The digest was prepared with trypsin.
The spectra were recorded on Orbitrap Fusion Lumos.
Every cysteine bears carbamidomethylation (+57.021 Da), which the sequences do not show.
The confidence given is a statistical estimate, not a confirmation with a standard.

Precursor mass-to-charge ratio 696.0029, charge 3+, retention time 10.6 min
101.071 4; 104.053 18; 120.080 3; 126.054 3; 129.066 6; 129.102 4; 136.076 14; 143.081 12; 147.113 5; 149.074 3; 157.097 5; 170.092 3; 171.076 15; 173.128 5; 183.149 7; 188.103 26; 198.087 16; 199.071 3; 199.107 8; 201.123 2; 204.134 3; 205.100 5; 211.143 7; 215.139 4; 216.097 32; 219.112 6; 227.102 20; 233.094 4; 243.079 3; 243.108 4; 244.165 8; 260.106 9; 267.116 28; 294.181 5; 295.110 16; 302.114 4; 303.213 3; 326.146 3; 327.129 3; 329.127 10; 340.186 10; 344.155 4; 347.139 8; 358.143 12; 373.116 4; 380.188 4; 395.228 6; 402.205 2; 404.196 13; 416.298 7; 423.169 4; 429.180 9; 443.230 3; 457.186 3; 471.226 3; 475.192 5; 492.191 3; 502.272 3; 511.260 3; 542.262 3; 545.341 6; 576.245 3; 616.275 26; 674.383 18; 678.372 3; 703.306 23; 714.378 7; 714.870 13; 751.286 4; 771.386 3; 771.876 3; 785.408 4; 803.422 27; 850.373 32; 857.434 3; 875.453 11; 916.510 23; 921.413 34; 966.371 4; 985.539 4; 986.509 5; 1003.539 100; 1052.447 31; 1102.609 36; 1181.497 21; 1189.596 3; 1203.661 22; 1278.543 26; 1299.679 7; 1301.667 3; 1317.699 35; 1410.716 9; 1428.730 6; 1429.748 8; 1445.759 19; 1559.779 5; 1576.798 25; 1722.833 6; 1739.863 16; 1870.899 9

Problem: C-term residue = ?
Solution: Lysine (K).

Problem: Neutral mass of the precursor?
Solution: 2084.987 Da, calculated as (m/z − 1.00728) × 3.

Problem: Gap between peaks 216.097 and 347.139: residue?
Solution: The peaks are 131.042 apart, matching methionine (M) with residue mass 131.040.

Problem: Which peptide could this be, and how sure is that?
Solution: NTMYMQNTVSLEEELRK
Assignment confidence: secure
Other possibilities: none found

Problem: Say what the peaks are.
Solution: 101.071 = imm. Q; 104.053 = imm. M; 129.102 = y1-H2O; 136.076 = imm. Y; 147.113 = y1; 173.128 = int(TV-CO); 188.103 = a2; 198.087 = b2-H2O; 199.071 = b2-NH3; 201.123 = int(TV); 205.100 = int(TM-CO); 216.097 = b2; 233.094 = int(TM); 243.108 = int(QN); 260.106 = int(MQ); 267.116 = int(MY-CO); 295.110 = int(MY); 303.213 = y2; 326.146 = int(QNT-H2O); 329.127 = b3-H2O; 344.155 = int(QNT); 347.139 = b3; 416.298 = y3; 423.169 = int(YMQ); 492.191 = b4-H2O; 502.272 = y8(2+); 545.341 = y4; 674.383 = y5; 714.378 = y12-H2O(2+); 714.870 = y12-NH3(2+); 751.286 = b6-H2O; 785.408 = y6-H2O; 803.422 = y6; 916.510 = y7; 966.371 = b8-H2O; 985.539 = y8-H2O; 986.509 = y8-NH3; 1003.539 = y8; 1102.609 = y9; 1203.661 = y10; 1299.679 = y11-H2O; 1317.699 = y11; 1428.730 = y12-NH3; 1445.759 = y12; 1559.779 = y13-NH3; 1576.798 = y13; 1722.833 = y14-NH3; 1739.863 = y14; 1870.899 = y15

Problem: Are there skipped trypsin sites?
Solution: 1, after R16.

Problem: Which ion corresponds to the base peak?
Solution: The peak at m/z 1003.539 belongs to y8, i.e. the last 8 residues (SLEEELRK), charge 1+.

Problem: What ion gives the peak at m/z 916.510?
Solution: The annotation at m/z 916.510 is y7, which stands for the last 7 residues (LEEELRK), charge 1+.

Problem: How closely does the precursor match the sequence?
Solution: By calculation the m/z is 696.0030, which means an error of -0.1 ppm.